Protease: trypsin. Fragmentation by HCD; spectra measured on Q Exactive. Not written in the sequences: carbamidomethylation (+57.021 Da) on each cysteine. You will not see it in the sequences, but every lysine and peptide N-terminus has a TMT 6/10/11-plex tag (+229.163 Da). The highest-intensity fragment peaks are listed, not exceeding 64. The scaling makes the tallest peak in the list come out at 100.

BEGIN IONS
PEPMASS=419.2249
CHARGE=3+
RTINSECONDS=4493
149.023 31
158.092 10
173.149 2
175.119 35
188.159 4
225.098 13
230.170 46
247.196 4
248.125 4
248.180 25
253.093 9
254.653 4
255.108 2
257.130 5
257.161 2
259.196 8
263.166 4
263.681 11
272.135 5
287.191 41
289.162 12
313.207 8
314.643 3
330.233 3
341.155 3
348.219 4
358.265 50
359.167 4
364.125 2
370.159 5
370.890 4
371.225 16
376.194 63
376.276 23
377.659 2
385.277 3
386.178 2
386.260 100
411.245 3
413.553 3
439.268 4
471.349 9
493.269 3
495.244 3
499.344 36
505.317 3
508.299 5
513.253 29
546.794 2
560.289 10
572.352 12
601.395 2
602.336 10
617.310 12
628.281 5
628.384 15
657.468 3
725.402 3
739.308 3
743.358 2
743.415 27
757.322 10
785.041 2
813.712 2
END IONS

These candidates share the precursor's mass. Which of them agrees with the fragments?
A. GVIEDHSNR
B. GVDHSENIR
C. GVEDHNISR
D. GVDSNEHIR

Best fit: A
Looking at matched b and y ions, we get 13 for A, 3 for B, 3 for C and 3 for D.

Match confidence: 99%
Interpreted peaks: 158.092 [y1-17] | 175.119 [y1] | 225.098 [int(HS)] | 230.170 [intact tag] | 248.125 [y4-18^2+] | 253.093 [int(DH)] | 257.130 [y4^2+] | 259.196 [a1] | 272.135 [y2-17] | 287.191 [b1] | 289.162 [y2] | 314.643 [y5^2+] | 358.265 [a2] | 359.167 [y3-17] | 370.159 [y6-18^2+] | 376.194 [y3] | 386.260 [b2] | 413.553 [parent-17^3+] | 471.349 [a3] | 495.244 [y4-18] | 499.344 [b3] | 513.253 [y4] | 628.281 [y5] | 628.384 [b4] | 725.402 [b5-18] | 739.308 [y6-18] | 743.415 [b5] | 757.322 [y6]